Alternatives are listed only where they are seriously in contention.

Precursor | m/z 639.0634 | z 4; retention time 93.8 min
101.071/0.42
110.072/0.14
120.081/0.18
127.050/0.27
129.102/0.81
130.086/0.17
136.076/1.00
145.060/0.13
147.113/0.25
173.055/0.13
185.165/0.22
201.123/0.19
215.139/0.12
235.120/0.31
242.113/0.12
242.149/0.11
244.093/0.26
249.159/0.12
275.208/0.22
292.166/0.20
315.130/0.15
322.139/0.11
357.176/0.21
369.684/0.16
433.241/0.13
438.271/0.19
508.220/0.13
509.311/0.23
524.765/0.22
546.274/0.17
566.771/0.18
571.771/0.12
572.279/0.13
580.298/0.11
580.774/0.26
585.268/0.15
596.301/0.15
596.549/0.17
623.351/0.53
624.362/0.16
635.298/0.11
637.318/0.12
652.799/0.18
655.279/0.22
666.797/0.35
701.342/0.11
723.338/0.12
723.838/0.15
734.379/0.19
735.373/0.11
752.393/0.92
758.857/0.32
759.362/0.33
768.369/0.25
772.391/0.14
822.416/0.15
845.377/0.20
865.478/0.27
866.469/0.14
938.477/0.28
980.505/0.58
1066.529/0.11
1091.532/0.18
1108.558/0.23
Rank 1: GDPHEM(ox)KVTSAYLQDIENAYKK
Estimated confidence: very strong
Modifications: oxidation on M6 | Molecular formula: C111H173N29O38S | Calculated mass: 2552.2217 Da | Mass error: +1.1 ppm | Matched intensity: 65% | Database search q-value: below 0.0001 | Precursor neutral mass: 2552.224 Da
Peak labels:
101.071 → immonium Q
110.072 → immonium H
129.102 → y1-H2O+
130.086 → y1-NH3+
136.076 → immonium Y
145.060 → a2+
147.113 → y1+
173.055 → b2+
201.123 → internal VT
235.120 → internal PH
242.113 → a3+
242.149 → internal LQ
244.093 → internal QD
275.208 → y2+
292.166 → internal YK
315.130 → internal ENA
322.139 → internal SAY
357.176 → internal LQD
433.241 → y7++
438.271 → y3+
509.311 → y4+
546.274 → y9-NH3++
585.268 → b11++
623.351 → y5+
666.797 → b12++
723.338 → b13++
723.838 → b13++ isotope
734.379 → y6-H2O+
735.373 → y6-NH3+
752.393 → y6+
822.416 → y14++
865.478 → y7+
980.505 → y8+
1091.532 → y9-NH3+
1108.558 → y9+

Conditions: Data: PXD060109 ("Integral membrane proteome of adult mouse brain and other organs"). Organism of origin: Mus musculus. The sample: genotype: wild type; material: heart; extract: integral membrane fraction (carbonate-extracted); time: adult. The protease here was trypsin.